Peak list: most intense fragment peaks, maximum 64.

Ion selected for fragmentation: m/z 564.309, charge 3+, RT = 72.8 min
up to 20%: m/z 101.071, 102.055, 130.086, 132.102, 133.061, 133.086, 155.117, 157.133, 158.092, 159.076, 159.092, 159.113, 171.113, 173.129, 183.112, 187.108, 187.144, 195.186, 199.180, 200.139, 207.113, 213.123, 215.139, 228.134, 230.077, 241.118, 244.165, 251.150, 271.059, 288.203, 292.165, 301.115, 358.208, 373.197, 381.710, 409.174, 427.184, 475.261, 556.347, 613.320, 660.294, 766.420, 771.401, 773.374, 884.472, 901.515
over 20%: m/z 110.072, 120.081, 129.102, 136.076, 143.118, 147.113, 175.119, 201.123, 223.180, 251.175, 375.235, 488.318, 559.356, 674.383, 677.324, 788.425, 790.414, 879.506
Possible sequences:
1. YKEAANLLNDALSIR, probability 98%
Mods: none | Chemical formula: C74H123N21O24 | Matched intensity: 47% | Backbone bonds with an ion: 10 of 14 | Protein match: Kinesin light chain (Klc, P46824) | Species: Drosophila melanogaster | Residues the ladder does not order: Y1-K2, E3-N6
Fragment assignments: 102.055 Imm-E, 136.076 Imm-Y, 158.092 y1-NH3, 173.129 int LS-CO, 175.119 y1, 183.112 int LS-H2O, 200.139 int NL-CO, 201.123 int LS, 228.134 int NL, 230.077 int ND, 288.203 y2, 292.165 b2, 301.115 int NDA, 358.208 y3-NH3, 375.235 y3, 488.318 y4, 559.356 y5, 660.294 b6-NH3, 674.383 y6, 677.324 b6, 771.401 y7-NH3, 788.425 y7, 790.414 b7, 901.515 y8

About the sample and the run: Source species: Drosophila melanogaster. For digestion, trypsin was used. The spectra come from Q Exactive, and fragmentation was by HCD.